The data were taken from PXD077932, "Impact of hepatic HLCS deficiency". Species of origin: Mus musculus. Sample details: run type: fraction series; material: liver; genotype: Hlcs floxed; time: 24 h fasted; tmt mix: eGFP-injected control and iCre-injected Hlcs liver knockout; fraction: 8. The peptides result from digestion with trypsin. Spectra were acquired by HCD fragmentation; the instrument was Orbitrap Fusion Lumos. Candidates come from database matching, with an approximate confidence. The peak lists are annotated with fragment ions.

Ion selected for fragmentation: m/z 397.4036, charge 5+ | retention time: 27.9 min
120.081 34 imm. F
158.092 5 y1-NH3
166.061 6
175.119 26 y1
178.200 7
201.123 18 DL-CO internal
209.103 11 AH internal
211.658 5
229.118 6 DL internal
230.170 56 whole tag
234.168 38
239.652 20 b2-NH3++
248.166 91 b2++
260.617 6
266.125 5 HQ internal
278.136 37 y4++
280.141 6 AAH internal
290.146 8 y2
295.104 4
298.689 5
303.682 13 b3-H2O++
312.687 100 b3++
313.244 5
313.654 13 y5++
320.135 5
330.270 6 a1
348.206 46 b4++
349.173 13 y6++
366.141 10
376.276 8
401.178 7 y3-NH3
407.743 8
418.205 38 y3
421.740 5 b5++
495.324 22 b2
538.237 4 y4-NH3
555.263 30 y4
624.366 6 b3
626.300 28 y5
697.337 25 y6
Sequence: (tmt)-KHEAFESDLAAHQDR 0.60 or K(tmt)HEAFESDLAAHQDR 0.40
Neutral mass: 1981.982 Da